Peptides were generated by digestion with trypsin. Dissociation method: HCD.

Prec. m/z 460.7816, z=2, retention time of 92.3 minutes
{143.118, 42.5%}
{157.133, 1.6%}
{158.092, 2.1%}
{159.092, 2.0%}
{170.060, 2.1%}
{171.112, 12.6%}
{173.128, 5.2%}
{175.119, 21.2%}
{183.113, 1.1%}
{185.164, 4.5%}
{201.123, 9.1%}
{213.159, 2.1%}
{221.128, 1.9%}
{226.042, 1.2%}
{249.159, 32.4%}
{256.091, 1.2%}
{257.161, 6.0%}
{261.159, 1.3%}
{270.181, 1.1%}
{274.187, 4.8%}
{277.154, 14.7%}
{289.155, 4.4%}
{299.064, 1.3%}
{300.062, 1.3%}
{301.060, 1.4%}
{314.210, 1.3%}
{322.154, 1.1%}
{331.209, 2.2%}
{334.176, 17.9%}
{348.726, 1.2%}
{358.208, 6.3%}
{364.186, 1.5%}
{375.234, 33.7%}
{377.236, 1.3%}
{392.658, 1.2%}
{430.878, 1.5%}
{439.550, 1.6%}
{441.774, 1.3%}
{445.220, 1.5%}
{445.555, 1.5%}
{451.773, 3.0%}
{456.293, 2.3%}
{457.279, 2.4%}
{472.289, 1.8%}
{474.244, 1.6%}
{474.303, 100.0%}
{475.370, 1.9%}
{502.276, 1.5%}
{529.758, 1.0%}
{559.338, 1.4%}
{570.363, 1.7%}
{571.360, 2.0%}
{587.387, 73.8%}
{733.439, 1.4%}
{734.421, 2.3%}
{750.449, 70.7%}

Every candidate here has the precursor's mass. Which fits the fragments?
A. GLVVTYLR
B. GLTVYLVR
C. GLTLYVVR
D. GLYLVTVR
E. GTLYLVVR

(D)

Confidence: high, 99%
Fragment ions: a(2) = 143.118 | y(1)-NH3 = 158.092 | b(2) = 171.112 | internal VT-CO = 173.128 | y(1) = 175.119 | internal VT-H2O = 183.113 | internal LV-CO = 185.164 | internal VT = 201.123 | internal LV = 213.159 | internal LY-CO = 249.159 | y(2)-NH3 = 257.161 | y(2) = 274.187 | internal LY = 277.154 | b(3) = 334.176 | y(3)-NH3 = 358.208 | y(3) = 375.234 | prec-H2O²⁺ = 451.773 | y(4)-H2O = 456.293 | y(4)-NH3 = 457.279 | y(4) = 474.303 | y(5)-NH3 = 570.363 | y(5) = 587.387 | y(6) = 750.449